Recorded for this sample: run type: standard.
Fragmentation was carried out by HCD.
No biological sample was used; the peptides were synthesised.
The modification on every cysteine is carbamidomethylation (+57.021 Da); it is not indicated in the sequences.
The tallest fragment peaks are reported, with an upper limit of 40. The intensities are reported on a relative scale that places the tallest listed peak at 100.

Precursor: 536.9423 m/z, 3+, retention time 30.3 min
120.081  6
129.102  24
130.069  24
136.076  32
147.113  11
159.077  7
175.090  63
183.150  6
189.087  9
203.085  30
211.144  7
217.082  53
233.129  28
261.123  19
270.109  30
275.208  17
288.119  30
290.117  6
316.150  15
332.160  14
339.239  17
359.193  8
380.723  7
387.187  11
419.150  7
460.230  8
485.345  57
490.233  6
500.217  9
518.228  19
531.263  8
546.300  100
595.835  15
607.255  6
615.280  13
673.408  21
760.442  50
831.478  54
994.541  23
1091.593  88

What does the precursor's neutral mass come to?
That works out to 1607.805 Da: (m/z − 1.00728) × 3.

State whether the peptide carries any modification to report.
No, nothing to report.

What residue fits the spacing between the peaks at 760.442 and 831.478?
gap=71.036; residue=alanine (A); residue mass=71.037

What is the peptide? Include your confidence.
MASEVPYASGMPIKK, near certain, 99%

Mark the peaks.
y1-H2O (129.102), Y immonium (136.076), y1 (147.113), int. AS (159.077), a2 (175.090), int. PI-CO (183.150), int. SE-CO (189.087), b2 (203.085), int. PI (211.144), int. SE (217.082), int. PY-CO (233.129), int. PY (261.123), int. ASE-H2O (270.109), y2 (275.208), int. ASE (288.119), b3 (290.117), int. SEV (316.150), int. PYA (332.160), int. PIK (339.239), y7 2+ (380.723), int. ASEV (387.187), y4 (485.345), a5 (490.233), b5-H2O (500.217), b5 (518.228), p-NH3 3+ (531.263), y10 2+ (546.300), y11 2+ (595.835), int. PYASGM (607.255), b6 (615.280), y6 (673.408), y7 (760.442), y8 (831.478), y9 (994.541), y10 (1091.593)

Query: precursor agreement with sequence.
The mass error is 0.0 ppm, as the calculated m/z is 536.9423.

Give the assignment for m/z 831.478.
It is y8 at m/z 831.478: the last 8 residues (ASGMPIKK), charge 1+.

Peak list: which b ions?
b2, b3, b5 and b6.

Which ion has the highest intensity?
The peak at m/z 546.300 is assigned to y10 2+, which represents the last 10 residues (PYASGMPIKK), charge 2+.